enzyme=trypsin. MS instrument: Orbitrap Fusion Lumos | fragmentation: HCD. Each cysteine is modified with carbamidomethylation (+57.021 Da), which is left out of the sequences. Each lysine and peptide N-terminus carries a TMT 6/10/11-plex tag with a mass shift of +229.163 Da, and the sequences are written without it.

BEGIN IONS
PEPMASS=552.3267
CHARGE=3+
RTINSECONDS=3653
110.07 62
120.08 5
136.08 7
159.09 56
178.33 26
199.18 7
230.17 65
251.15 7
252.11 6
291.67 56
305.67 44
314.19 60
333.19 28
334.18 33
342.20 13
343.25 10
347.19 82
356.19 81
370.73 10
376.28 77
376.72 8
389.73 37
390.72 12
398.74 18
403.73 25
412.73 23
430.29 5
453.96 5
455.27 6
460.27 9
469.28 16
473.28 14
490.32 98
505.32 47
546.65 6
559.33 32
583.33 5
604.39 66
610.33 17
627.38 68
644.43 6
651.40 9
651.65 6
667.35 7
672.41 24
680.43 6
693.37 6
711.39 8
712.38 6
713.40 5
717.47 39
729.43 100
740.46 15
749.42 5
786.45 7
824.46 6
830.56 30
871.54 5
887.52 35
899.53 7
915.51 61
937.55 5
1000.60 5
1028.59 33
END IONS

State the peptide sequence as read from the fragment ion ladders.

Charge 3+ and m/z 552.3267 put the neutral mass of the precursor at 1653.958 Da.

Start at 19.018 (water plus a proton) and follow the y series from the C-terminus:
y1 376.28: +357.26 = K(+229.16)
y2 490.32: +114.04 = N
y3 627.38: +137.06 = H
y4 740.46: +113.08 = L/I
MH+ minus the last y ion: 914.51 = a stretch of undetermined residues

Here is the b series, read from the N-terminus and starting from a proton (1.007):
b1 343.25: +342.24 = L/I with the terminal +229.16
b2 430.29: +87.04 = S
b3 559.33: +129.04 = E
b4 672.41: +113.08 = L/I
b5 729.43: +57.02 = G
b6 915.51: +186.08 = W
b7 1028.59: +113.08 = L/I
The last b ion falls 608.36 short of MH+ minus water, which corresponds to a stretch of undetermined residues

The spectrum is assigned to LSELGWLHNK, calculated mass 1653.961 Da. The ladders do not distinguish L from I.

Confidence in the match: 99%
Marked peaks:
- b5, 729.43
- y2, 490.32
- y1, 376.28
- y3, 627.38
- intact tag, 230.17
- imm. H, 110.07
- b6, 915.51
- y3++, 314.19
- imm. W, 159.09
- a6, 887.52
- b7, 1028.59
- b3, 559.33
- b4, 672.41
- y4, 740.46
- y4++, 370.73
- b1, 343.25
- internal LH, 251.15
- precursor-NH3+++, 546.65
- internal HN, 252.11
- b8++, 583.33
- a7, 1000.60
- b2, 430.29
Another precursor seems to contribute: GWHTILIVEK, charge 3, m/z 552.01; its peaks: y2 505.32, y3 604.39, b3 610.33, y4 717.47, b5 824.46, y5 830.56, b6 937.55